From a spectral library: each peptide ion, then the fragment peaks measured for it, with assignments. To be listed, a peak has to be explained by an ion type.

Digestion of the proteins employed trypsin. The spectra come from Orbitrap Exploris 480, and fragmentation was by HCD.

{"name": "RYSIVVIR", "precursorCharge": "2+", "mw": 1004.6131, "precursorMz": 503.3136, "mass": [136.076,157.109,158.093,175.119,271.176,303.143,370.245,387.272,494.309,494.801,520.290,591.365,599.420,602.327,619.357,686.452,690.430,701.396,718.425,803.512,814.488,831.508,849.519], "intensity": [10,17,14,91,18,3,3,5,6,100,11,7,8,11,38,28,19,9,49,33,6,24,41], "label": ["immonium Y","y1-H2O","y1-NH3","y1","y2-NH3","b2-NH3","y3-NH3","y3","prec-H2O²⁺","prec-NH3²⁺","b4","a5","y5","b5-NH3","b5","y6","a6","b6-NH3","b6","a7","b7-NH3","b7","y7"]}
Conf.: near certain, 99%

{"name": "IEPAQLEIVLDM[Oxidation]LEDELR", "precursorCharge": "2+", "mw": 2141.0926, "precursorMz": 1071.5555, "mass": [141.102,169.097,175.119,200.103,214.155,215.139,242.149,243.133,288.203,297.156,371.192,410.240,417.246,426.200,511.289,521.272,522.259,532.273,539.283,624.372,635.341,652.367,661.316,774.398,781.410,857.436,894.494,921.433,950.491,972.463,1036.462,1085.546,1149.546,1184.615,1248.614,1297.698,1361.698,1426.747,1473.719,1490.743,1539.829,1603.829,1667.892], "intensity": [11,16,13,8,4,14,5,24,13,100,7,30,13,5,10,11,8,11,57,6,5,36,9,7,10,15,6,18,10,18,32,28,50,35,53,23,38,27,5,38,20,26,4], "label": ["internal-PA-CO","internal-PA","y1","internal-AQ","internal-QL-CO","a2","internal-QL","b2","y2","internal-PAQ","internal-QLE","internal-PAQL","y3","internal-EPAQ","a5","b5-H2O","b5-NH3","y4","b5","a6","b6-NH3","b6","y5","y6","b7","y14-H2O²⁺","b8","y7","y16²⁺","y8-CH4SO","y8","y9-CH4SO","y9","y10-CH4SO","y10","y11-CH4SO","y11","y12-CH4SO","y12-NH3","y12","y13-CH4SO","y13","y14-CH4SO"]}
Conf.: near certain, 99%